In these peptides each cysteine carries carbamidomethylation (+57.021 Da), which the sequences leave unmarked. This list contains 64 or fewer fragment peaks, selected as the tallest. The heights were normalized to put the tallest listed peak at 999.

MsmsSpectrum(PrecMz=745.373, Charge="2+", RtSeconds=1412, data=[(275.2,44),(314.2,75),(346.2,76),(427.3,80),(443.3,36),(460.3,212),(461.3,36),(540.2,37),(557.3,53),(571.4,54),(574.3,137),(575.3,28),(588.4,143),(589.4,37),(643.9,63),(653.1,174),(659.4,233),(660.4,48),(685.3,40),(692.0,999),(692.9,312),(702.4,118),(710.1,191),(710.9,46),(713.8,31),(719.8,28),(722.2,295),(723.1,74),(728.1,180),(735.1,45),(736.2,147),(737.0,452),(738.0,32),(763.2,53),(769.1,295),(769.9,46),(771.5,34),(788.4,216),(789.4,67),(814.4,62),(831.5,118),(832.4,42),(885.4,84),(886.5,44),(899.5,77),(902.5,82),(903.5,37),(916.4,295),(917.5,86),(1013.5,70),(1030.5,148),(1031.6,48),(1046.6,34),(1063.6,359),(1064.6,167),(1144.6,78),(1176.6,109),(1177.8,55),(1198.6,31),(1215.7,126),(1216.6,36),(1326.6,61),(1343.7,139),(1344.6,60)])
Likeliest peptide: ANQLFQEAQNAQK, 0.99
Modified residues: none; Calculated mass: 1488.7321 Da; Explained intensity: 61%; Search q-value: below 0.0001; Measured neutral mass: 1488.731 Da
Fragment matches: 275.2 -> y2; 314.2 -> b3; 346.2 -> y3; 427.3 -> b4; 443.3 -> y4-NH3; 460.3 -> y4; 461.3 -> y4 iso1; 557.3 -> b5-NH3; 571.4 -> y5-NH3; 574.3 -> b5; 575.3 -> b5 iso1; 588.4 -> y5; 589.4 -> y5 iso1; 653.1 -> y11 2+; 659.4 -> y6; 660.4 -> y6 iso1; 685.3 -> b6-NH3; 702.4 -> b6; 710.1 -> y12 2+; 736.2 -> prec-H2O 2+; 771.5 -> y7-NH3; 788.4 -> y7; 789.4 -> y7 iso1; 814.4 -> b7-NH3; 831.5 -> b7; 832.4 -> b7 iso1; 885.4 -> b8-NH3; 886.5 -> b8-NH3 iso1; 899.5 -> y8-NH3; 902.5 -> b8; 903.5 -> b8 iso1; 916.4 -> y8; 917.5 -> y8 iso1; 1013.5 -> b9-NH3; 1030.5 -> b9; 1031.6 -> b9 iso1; 1063.6 -> y9; 1064.6 -> y9 iso1; 1144.6 -> b10; 1176.6 -> y10; 1177.8 -> y10 iso1; 1198.6 -> b11-NH3; 1215.7 -> b11; 1216.6 -> b11 iso1; 1326.6 -> b12-NH3; 1343.7 -> b12; 1344.6 -> b12 iso1

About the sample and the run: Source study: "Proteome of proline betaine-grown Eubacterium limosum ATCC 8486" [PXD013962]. This one is from Eubacterium limosum. Digestion: trypsin. Data acquired on Orbitrap Fusion. Expect fragment mass errors of up to 0.5 m/z.